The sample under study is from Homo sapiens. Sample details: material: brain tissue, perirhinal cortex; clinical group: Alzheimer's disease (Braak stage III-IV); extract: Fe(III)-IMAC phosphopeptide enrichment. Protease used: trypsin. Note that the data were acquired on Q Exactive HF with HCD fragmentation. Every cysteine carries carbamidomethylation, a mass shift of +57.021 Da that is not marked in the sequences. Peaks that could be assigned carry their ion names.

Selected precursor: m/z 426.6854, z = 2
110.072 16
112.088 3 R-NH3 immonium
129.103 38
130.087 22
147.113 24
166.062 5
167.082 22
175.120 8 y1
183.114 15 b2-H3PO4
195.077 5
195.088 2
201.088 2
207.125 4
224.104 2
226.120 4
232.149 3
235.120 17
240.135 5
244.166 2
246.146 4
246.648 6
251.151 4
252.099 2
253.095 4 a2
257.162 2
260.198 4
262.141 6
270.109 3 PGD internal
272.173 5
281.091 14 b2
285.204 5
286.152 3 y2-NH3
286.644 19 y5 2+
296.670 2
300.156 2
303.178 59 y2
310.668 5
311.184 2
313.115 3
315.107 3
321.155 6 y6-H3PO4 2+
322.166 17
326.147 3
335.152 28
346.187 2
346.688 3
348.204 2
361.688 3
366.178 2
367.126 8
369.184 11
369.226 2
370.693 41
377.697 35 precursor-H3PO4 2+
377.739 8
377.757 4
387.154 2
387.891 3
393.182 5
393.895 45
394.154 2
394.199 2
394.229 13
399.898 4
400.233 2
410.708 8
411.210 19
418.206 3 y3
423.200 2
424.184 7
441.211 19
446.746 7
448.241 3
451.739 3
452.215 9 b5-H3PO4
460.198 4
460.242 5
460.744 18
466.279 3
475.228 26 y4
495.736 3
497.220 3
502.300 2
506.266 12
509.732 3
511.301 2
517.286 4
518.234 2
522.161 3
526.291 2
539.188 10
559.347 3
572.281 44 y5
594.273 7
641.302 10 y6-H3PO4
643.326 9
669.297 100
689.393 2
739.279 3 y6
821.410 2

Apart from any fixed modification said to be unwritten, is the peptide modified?
Affirmative: phosphorylation on S2.

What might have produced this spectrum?
#1 IS[+79.9663]PGDQR [99%]

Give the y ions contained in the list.
y1, y2, y3, y4, y5 and y6.

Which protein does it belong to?
Neural proliferation differentiation and control protein 1 (NPDC1, Q9NQX5), residues 235 to 241.